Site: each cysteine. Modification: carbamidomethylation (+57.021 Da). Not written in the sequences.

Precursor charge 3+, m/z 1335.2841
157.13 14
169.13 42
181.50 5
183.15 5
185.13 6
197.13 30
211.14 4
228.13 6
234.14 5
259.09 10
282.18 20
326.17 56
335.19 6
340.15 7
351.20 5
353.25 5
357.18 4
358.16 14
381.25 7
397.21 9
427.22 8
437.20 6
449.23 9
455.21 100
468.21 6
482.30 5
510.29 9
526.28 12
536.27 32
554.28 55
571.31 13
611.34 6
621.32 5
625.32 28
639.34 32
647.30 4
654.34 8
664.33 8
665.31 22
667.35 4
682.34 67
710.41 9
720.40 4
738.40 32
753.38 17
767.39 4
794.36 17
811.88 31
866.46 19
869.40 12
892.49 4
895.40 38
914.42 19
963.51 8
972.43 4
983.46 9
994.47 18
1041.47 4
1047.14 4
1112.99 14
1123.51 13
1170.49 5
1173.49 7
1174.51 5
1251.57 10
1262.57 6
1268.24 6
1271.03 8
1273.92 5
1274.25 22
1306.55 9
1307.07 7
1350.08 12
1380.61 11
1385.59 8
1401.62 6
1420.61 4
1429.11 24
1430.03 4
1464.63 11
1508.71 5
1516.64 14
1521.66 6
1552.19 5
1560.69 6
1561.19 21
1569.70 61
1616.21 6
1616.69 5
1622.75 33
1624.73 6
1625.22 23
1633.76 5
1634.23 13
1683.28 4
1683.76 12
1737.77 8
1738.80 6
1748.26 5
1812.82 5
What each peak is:
234.14 y2 +SK
335.19 y3 +T
449.23 y4 +N
536.27 y5 +S
665.31 y6 +E
794.36 y7 +E
895.40 y8 +T
994.47 y9 +V
1123.51 y10 +E
1251.57 y11 +Q
1380.61 y12 +E
1508.71 y13 +K
1622.75 y14 +N
811.88 y14^2
1737.77 y15 +N(+0.98)
869.40 y15^2
983.46 y17^2 +VE
1112.99 y20^2 +GSD
1170.49 y21^2 +D
1271.03 y23^2 +SN
1306.55 y24^2 +A
1350.08 y25^2 +S
1385.59 y26^2 +A
1429.11 y27^2 +S
1464.63 y28^2 +A
1569.70 y30^2 +PL
1683.28 y32^2 +VQ
1273.92 y36^3
185.13 b2 +AL
282.18 b3 +P
381.25 b4 +V
510.29 b5 +E
639.34 b6 +E
738.40 b7 +V
866.46 b8 +Q
963.51 b9 +P
647.30 y6-18
1420.61 y27-17^2
1560.69 y30-18^2
1561.19 y30-17^2
1624.73 y31-18^2
1625.22 y31-17^2
621.32 b6-18
720.40 b7-18
157.13 a2
353.25 a4
482.30 a5
611.34 a6
710.41 a7
169.13 int. PV-28
183.15 int. LP-28
197.13 int. PV
211.14 int. LP
228.13 int. VQ
259.09 int. EE
326.17 int. PVE
340.15 int. VEE-18
357.18 int. EVQ
358.16 int. VEE
455.21 int. PVEE
554.28 int. PVEEV
682.34 int. PVEEVQ
1274.25 y36^3 13C
Putative IDs:
  ALPVEEVQPLASASASNDGSDVEN(+0.98)NKEQEVTEESNTSK	0.98
PTMs: deamidation on N24; Mass error: +0.1 ppm; Matched intensity: 79%; Cleavages seen: 31 of 37; Residues whose order the peaks leave open: A1-L2, S16-N17, G19-D21, V22-E23, S37-K38

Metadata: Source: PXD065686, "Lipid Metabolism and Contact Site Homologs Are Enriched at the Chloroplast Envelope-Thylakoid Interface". Sampled organism(s): Lathyrus oleraceus. Sample details: material: chloroplast membrane fraction; extract: sucrose gradient membrane fraction, in-gel tryptic digest. Proteolytic enzyme: trypsin. Which instrument? Orbitrap Eclipse.